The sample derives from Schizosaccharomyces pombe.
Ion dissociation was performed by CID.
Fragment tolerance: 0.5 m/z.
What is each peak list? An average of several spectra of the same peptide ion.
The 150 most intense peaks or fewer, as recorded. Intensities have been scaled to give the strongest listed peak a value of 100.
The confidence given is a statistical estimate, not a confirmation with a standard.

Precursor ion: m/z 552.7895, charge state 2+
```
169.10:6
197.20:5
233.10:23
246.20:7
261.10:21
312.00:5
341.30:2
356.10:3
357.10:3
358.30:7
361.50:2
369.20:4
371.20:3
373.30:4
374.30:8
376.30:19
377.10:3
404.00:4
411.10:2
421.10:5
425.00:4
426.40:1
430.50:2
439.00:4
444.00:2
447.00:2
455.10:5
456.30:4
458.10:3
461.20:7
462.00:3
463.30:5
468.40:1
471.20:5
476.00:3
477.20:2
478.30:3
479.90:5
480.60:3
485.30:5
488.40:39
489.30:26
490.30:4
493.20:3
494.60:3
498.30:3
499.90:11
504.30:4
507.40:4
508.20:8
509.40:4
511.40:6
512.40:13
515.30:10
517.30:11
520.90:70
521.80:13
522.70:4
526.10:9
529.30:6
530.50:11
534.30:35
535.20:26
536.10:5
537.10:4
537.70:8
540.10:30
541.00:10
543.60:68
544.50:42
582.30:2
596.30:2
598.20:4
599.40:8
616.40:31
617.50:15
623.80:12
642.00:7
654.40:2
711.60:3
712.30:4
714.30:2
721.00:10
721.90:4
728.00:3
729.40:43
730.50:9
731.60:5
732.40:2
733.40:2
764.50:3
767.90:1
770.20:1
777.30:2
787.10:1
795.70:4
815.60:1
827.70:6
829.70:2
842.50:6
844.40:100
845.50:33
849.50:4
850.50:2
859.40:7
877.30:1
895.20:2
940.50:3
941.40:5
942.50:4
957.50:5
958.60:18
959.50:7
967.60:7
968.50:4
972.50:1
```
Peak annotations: 246.20: y2 +VK, 374.30: y3 +Q, 488.40: y4 +N, 616.40: y5 +Q, 729.40: y6 +L, 844.40: y7 +D, 957.50: y8 +L, 261.10: b2 +M(ox)L, 376.30: b3 +D, 859.40: b7, 958.60: b8 +V, 842.50: b7-NH3, 233.10: a2, 543.60: prec-H2O++, 377.10: b3 isotope, 730.50: y6 isotope, 845.50: y7 isotope, 959.50: b8 isotope
Match: M(ox)LDLQNQVK
Confidence: confident
Modified residues: oxidation on M1
Molecular formula: C46H81N13O16S
Monoisotopic mass: 1103.5645 Da
Explained intensity: 41%
From protein: Sporulation-specific protein 15 (spo15, Q10411)